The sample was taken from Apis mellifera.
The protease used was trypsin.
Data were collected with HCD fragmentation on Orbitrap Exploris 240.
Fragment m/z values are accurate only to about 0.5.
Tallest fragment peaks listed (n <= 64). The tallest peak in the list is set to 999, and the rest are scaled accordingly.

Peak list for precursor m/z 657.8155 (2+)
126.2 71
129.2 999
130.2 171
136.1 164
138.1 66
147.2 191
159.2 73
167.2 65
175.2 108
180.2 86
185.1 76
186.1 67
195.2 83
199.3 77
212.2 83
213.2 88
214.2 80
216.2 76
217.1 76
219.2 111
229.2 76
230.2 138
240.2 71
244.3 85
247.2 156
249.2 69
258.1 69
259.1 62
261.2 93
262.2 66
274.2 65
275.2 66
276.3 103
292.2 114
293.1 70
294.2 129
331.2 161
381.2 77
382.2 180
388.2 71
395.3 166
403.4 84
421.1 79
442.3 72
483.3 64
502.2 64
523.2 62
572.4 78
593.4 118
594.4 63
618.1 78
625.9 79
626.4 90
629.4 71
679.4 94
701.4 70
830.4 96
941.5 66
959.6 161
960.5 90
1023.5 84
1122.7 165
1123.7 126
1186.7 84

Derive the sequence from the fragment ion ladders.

For the precursor at m/z 657.8155 in charge state 2+, the neutral mass is 1313.616 Da.

y series (read from the C-terminus; start 19.018, water plus a proton):
y1 147.2: +128.2 = K/Q
y2 294.2: +147.0 = maybe F, or M(+15.99)
y3 395.3: +101.1 = T
y4 523.2: +127.9 = K/Q
y 1023.5: +500.3 = unidentified residues
y 1186.7: +163.2 = Y
The last y ion falls 127.9 short of MH+, which corresponds to K/Q

b series, read from the N-terminus, starting from a proton (1.007):
b2 292.2: +291.2 = perhaps K/Q + Y (order unknown)
b3 421.1: +128.9 = E
b5 679.4: +258.3 = maybe E + E

From b 679.4, y 523.2 and the neutral mass: 113.0 = L/I

Combined: (K/Q)YE{258.3}L(K/Q)T{147.0}(K/Q). These steps give only the mass of each gap. L stands for leucine or isoleucine, which have the same mass.

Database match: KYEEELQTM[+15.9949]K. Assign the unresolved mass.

EE accounts for the 258.3 gap (calc. 258.085).
M[+15.9949] accounts for the 147.0 gap (calc. 147.035).
The whole peptide comes to 1313.617 Da, against 1313.616 measured.

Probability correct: 0.99
Identified fragments: 129.2 y1-H2O; 136.1 Imm-Y; 147.2 y1; 274.2 b2-H2O; 275.2 b2-NH3; 276.3 y2-H2O; 292.2 b2; 294.2 y2; 395.3 y3; 403.4 b3-H2O; 421.1 b3; 523.2 y4; 679.4 b5; 1023.5 y8; 1186.7 y9